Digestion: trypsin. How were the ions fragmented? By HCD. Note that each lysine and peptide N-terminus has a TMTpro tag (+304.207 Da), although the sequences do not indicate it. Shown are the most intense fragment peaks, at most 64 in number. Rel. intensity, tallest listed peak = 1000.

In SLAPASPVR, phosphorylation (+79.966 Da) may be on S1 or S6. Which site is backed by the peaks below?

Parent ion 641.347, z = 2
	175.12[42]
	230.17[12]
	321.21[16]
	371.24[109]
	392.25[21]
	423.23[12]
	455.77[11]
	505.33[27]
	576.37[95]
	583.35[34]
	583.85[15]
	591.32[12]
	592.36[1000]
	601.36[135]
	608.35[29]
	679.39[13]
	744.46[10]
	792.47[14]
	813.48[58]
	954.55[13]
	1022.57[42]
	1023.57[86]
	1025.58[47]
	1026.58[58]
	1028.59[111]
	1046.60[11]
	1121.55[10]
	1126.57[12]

With the modification at S6, the peptide reads SLAPAS(ph)PVR. When tested against b1 at 392.25, b2 at 505.33 and b3 at 576.37, the placement at S6 holds and the placement at S1 does not.

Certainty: 99%
Marked peaks: 175.12 is y1, 371.24 is y3, 392.25 is b1, 505.33 is b2, 576.37 is b3, 592.36 is p-H3PO4^2, 608.35 is y6-H3PO4, 679.39 is y7-H3PO4, 744.46 is b5, 792.47 is y8-H3PO4, 813.48 is b6-H3PO4